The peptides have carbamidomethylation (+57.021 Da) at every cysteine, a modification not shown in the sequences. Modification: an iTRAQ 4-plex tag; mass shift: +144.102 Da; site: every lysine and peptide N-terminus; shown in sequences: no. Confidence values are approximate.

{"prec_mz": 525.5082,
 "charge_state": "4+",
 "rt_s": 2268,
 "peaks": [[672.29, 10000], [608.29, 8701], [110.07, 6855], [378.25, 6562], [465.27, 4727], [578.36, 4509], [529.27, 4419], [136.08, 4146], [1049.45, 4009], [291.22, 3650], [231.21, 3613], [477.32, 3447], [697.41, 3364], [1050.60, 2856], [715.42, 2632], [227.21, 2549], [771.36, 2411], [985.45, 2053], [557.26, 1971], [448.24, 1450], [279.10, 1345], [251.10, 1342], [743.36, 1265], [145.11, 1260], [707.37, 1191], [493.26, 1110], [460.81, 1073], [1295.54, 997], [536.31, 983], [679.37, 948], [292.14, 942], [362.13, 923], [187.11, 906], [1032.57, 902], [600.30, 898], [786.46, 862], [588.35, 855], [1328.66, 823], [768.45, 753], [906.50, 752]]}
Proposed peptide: M(+15.99)QHDVYDYTAHTVSK
Chance of being right: 99%
Not ruled out: -
Chemical formula: C86[13C]6H139N23[15N]2O29S
Precursor error: +0.2 ppm
Explained intensity: 77%
Bonds covered: 11 of 14
Ion assignments:
291.22: y1
378.25: y2
477.32: y3
578.36: y4
715.42: y5
786.46: y6
1328.66: y10
292.14: b1
557.26: b3
672.29: b4
771.36: b5
1049.45: b7
697.41: y5-H2O
768.45: y6-H2O
493.26: b3-CH4SO
608.29: b4-CH4SO
985.45: b7-CH4SO
1295.54: b9-H2O
529.27: a3
743.36: a5
187.11: int(VS)
251.10: int(YD-CO)
279.10: int(YD)
110.07: H immonium
136.08: Y immonium
145.11: cleaved tag

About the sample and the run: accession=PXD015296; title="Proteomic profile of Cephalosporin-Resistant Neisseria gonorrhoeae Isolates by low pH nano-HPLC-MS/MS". Sample species: Neisseria gonorrhoeae. Recorded for this sample: material: cells; medium: GC agar; time: 20 h growth; extract: whole-cell lysate, tryptic peptides; itraq channels: reference strain ATCC 49226 (114) and three cephalosporin-resistant clinical isolates (115, 116, 117). Protease used: trypsin. These spectra were measured on Q Exactive.